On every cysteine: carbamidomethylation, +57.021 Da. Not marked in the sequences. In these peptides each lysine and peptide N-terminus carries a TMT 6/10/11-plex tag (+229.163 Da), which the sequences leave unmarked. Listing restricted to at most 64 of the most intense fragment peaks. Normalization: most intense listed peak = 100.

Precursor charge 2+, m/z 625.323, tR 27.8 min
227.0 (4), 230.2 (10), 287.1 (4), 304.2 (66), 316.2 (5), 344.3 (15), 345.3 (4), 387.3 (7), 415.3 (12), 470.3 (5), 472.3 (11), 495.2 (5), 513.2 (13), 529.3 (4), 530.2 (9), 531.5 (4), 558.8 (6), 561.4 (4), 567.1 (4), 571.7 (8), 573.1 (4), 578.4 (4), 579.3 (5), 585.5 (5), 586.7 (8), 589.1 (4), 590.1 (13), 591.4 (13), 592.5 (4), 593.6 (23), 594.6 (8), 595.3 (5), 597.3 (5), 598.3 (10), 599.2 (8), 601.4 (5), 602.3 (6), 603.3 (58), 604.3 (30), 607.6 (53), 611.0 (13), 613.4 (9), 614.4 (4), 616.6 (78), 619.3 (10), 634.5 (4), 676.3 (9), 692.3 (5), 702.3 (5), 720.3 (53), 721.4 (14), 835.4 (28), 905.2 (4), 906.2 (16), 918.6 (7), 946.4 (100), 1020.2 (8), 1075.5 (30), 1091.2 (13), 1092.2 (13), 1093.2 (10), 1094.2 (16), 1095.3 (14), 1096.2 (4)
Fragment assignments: 304.2 (y2), 530.2 (y4), 835.4 (y7), 344.3 (b1), 415.3 (b2), 472.3 (b3), 619.3 (b4), 720.3 (b5), 946.4 (b7), 1075.5 (b8), 287.1 (y2-NH3), 513.2 (y4-NH3), 613.4 (y5-H2O), 601.4 (b4-H2O), 602.3 (b4-NH3), 387.3 (a2), 591.4 (a4), 616.6 (parent-H2O^2+), 614.4 (y5-H2O isotope), 721.4 (b5 isotope)
Proposed sequence: NAGFTPQ(+0.98)ER [98%]
Mods: deamidation on Q7
Theoretical neutral mass: 1248.6302 Da
Matched intensity: 52%
Bond coverage: 7 of 8
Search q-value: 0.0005
Stretches of unproven order: P6-Q7

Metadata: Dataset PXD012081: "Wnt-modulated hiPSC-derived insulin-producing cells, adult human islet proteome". The sample under study is from Homo sapiens. Experimental condition: run type: fraction series; material: hiPSC-derived pancreatic endocrine cells and adult pancreatic islets (mixed in TMT pool); extract: basic pH reversed-phase peptide fraction. enzyme=trypsin. The measurements used Orbitrap Fusion as the mass spectrometer and CID for fragmentation. MS2 resolution: low (0.5 m/z tolerance).